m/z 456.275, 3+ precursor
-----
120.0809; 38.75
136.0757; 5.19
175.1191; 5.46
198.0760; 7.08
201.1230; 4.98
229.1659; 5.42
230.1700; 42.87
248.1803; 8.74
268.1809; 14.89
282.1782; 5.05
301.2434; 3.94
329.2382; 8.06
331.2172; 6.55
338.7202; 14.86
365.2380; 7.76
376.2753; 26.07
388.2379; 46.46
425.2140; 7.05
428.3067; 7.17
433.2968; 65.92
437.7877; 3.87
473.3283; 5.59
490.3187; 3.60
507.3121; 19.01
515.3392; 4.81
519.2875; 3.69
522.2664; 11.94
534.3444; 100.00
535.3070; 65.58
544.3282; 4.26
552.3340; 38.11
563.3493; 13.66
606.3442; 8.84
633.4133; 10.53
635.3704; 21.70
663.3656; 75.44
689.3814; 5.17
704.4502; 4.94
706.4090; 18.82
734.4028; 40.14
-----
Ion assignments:
376.2753  y1 +K[TMT6plex]
433.2968  y2 +G
534.3444  y3 +T
633.4133  y4 +V
704.4502  y5 +A
331.2172  b1 +[TMT6plex]-T
388.2379  b2 +G
535.3070  b3 +F
663.3656  b4 +Q
734.4028  b5 +A
507.3121  a3
635.3704  a4
706.4090  a5
201.1230  int. VT
120.0809  Imm-F
230.1700  whole tag
Match: [TMT6plex]-TGFQAVTGK[TMT6plex]
Confidence: almost certain, 99%
Close rivals: -
Molecular formula: C56[13C]8H105N13[15N]2O17 | Cleavages seen: 8 of 8 | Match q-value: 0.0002 | Protein's organism: Homo sapiens

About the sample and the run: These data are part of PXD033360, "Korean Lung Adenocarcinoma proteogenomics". Sample organism: Homo sapiens. The sample: material: lung tissue; clinical group: never-smoker lung adenocarcinoma without EGFR or ALK alteration; extract: tryptic peptides, high-pH reversed-phase fraction, global proteome; fraction: 17. Digestion protease: trypsin. Acquired on Q Exactive with HCD.